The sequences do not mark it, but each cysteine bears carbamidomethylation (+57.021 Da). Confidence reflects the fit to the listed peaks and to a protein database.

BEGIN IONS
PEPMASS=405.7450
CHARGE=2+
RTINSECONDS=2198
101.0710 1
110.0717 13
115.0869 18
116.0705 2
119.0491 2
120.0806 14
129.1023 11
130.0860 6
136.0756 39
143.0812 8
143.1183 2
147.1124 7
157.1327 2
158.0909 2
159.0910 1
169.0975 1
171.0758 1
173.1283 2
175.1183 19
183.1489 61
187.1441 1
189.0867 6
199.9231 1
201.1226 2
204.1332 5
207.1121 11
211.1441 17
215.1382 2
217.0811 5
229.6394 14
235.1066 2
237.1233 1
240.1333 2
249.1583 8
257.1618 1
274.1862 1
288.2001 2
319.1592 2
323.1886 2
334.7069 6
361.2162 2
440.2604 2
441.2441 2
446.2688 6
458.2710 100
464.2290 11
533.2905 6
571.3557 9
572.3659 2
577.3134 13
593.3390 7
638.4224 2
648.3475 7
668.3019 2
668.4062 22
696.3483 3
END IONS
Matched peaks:
a2: 115.0869
b2: 143.0812
y1-NH3: 158.0909
internal-AP: 169.0975
y1: 175.1183
internal-PL-CO: 183.1489
internal-PL: 211.1441
y4 2+: 229.6394
b3: 240.1333
y2-NH3: 257.1618
y2: 274.1862
y6 2+: 334.7069
y3: 361.2162
y4-H2O: 440.2604
y4-NH3: 441.2441
y4: 458.2710
y5: 571.3557
y6: 668.4062
Best candidate: AAPLPSVR
P(correct): 0.99
Chemical formula: C36H63N11O10
Precursor mass error: -0.6 ppm
Intensity explained: 57%
Bond coverage: 6 of 7
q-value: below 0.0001
Organism: Homo sapiens
Neutral mass: 809.475 Da
Order not shown by the fragments: none

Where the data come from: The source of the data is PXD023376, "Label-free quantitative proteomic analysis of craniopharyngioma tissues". The biological source of the sample is Homo sapiens. Sample details: material: tumor tissue; clinical group: papillary craniopharyngioma. For digestion, trypsin was used. MS instrument: Q Exactive Plus | fragmentation: HCD.